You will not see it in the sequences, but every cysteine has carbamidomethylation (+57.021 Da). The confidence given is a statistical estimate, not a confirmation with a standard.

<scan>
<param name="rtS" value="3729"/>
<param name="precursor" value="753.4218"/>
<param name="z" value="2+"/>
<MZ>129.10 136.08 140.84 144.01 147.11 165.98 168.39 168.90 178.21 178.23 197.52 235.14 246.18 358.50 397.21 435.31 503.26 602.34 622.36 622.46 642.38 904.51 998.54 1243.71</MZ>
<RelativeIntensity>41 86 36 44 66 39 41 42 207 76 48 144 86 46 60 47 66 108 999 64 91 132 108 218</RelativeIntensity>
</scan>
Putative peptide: YVPK(+114.04)YVPLADVK
Reliability: 0.90
Competing matches: none close
PTMs: a diglycine remnant of ubiquitin on K4
Calculated monoisotopic mass: 1504.8290 Da
Bonds covered: 5 of 11
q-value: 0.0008
Taxon: Homo sapiens
Peak annotations:
622.36	y10²⁺
1243.71	y10
235.14	a2
904.51	y8
602.34	b4
642.38	y6
246.18	y2
136.08	Y immonium
147.11	y1
503.26	internal PK(+114.04)Y
397.21	internal PLAD
129.10	y1-H2O

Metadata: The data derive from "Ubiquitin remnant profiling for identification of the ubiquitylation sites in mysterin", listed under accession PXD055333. Sampled organism(s): Homo sapiens. Sample details: strain: HEK293T; material: cells; genotype: mysterin RZ finger mutant (H4509A) overexpression; extract: K-ε-GG ubiquitin remnant peptide enrichment. The sample was digested using trypsin. Acquisition details: instrument Orbitrap Fusion Lumos, fragmentation HCD.